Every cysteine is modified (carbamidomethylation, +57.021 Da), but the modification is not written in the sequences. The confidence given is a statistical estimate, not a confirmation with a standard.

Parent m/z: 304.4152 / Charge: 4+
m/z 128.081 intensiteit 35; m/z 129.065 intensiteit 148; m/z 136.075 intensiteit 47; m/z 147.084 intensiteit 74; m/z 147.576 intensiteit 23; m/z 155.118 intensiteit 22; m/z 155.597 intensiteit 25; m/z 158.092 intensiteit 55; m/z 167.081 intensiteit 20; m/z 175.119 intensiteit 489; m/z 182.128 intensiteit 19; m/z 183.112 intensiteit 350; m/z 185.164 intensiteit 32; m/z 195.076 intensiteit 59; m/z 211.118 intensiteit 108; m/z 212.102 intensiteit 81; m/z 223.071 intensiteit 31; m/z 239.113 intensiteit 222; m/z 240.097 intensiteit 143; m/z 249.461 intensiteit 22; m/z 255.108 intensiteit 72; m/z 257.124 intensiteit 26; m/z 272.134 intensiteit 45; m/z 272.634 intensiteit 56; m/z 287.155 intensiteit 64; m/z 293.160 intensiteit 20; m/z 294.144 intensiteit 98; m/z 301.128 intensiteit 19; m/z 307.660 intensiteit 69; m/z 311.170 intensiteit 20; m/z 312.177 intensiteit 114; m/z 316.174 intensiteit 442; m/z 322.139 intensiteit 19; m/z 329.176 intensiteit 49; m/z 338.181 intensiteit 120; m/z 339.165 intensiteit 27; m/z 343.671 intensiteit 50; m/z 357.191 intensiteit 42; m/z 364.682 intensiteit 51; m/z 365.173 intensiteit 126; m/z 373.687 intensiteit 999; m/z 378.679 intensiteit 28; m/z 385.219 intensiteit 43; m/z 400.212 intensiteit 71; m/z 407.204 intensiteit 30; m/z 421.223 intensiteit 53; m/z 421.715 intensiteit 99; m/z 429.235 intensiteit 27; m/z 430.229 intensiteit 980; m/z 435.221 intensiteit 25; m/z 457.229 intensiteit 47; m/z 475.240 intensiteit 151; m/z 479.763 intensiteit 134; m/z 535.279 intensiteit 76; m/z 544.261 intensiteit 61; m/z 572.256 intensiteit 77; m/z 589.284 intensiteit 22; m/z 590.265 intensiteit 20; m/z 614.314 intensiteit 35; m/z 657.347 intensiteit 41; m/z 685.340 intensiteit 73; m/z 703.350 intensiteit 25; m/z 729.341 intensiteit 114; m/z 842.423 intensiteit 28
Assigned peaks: 136.08 = imm Y, 158.09 = y1-NH3, 175.12 = y1, 211.12 = y4+++, 239.11 = b2-H2O, 240.10 = b2-NH3, 249.46 = y5+++, 257.12 = b2, 272.13 = internal DR, 287.16 = y6+++, 301.13 = internal YH, 307.66 = y4-NH3++, 312.18 = y2, 316.17 = y4++, 338.18 = b3-H2O, 339.17 = b3-NH3, 364.68 = y5-H2O++, 365.17 = y5-NH3++, 373.69 = y5++, 385.22 = internal LDR, 421.22 = y6-H2O++, 421.72 = y6-NH3++, 430.23 = y6++, 457.23 = y3-H2O, 475.24 = y3, 479.76 = y7++, 535.28 = y8-NH3++, 572.26 = internal DRYH, 614.31 = y4-NH3, 729.34 = y5-NH3, 842.42 = y6-NH3
Top candidate: QQVLDRYHR
Reliability: firm
PTMs: none
Elemental formula: C52H83N19O15
Precursor mass error: +0.1 ppm
Bonds covered: 7 of 8
Protein match: Spectrin alpha chain, non-erythrocytic 1 (SPTAN1, Q13813)
Position in protein: 20-28
Organism: Homo sapiens

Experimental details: Species: Homo sapiens. Recorded for this sample: clinical group: histologically normal; time: fetal; material: testis; extract: basic reversed-phase peptide fractionation; method: basic reversed-phase fractionation, LTQ Orbitrap Elite; fraction: 12. The proteins were cleaved with trypsin. MS/MS fragmentation: HCD.